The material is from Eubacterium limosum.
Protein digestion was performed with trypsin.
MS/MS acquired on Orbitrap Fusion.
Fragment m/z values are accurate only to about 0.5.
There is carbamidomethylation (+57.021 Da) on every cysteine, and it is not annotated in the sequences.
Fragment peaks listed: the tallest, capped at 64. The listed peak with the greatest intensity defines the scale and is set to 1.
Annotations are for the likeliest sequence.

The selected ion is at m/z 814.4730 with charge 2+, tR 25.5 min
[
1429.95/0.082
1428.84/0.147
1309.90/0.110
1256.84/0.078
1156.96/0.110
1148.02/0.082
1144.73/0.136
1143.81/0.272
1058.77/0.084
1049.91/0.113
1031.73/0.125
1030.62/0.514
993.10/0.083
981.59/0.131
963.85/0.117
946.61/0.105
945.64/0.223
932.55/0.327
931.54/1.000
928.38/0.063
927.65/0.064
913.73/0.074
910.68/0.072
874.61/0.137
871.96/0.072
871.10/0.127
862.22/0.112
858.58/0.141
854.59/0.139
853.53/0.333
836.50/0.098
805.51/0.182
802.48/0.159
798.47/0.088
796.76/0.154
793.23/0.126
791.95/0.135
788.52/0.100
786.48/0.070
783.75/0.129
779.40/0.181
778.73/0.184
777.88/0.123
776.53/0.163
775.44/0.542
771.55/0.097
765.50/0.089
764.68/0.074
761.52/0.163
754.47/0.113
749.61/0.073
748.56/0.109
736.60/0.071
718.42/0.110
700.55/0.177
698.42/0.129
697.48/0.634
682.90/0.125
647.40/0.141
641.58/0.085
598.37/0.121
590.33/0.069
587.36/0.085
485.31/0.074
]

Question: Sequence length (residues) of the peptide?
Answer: Residue count: 18.

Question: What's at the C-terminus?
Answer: It is lysine (K).

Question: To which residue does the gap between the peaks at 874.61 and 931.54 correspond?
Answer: With a residue mass of 57.02, glycine (G) matches the gap of 56.93.

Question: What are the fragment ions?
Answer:
m/z 485.31: b5
m/z 590.33: y6
m/z 598.37: b6
m/z 647.40: y7
m/z 697.48: b7
m/z 698.42: b7 M+1
m/z 718.42: y8
m/z 736.60: b8-18
m/z 754.47: b8
m/z 775.44: y9
m/z 776.53: y9 M+1
m/z 805.51: parent-18^2+
m/z 836.50: b9-17
m/z 853.53: b9
m/z 854.59: b9 M+1
m/z 874.61: y10
m/z 910.68: b10
m/z 931.54: y11
m/z 932.55: y11 M+1
m/z 981.59: b11
m/z 1030.62: y12
m/z 1031.73: y12 M+1
m/z 1143.81: y13
m/z 1144.73: y13 M+1
m/z 1256.84: y14
m/z 1309.90: b15
m/z 1428.84: y16
m/z 1429.95: y16 M+1

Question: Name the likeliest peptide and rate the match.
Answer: AKGDILVGVGAGTGITAK (99%)

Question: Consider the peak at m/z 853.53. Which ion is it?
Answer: The identity of the m/z 853.53 peak is b9: the first 9 residues (AKGDILVGV), charge 1+.

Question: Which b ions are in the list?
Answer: b5, b6, b7, b8, b9, b10, b11 and b15.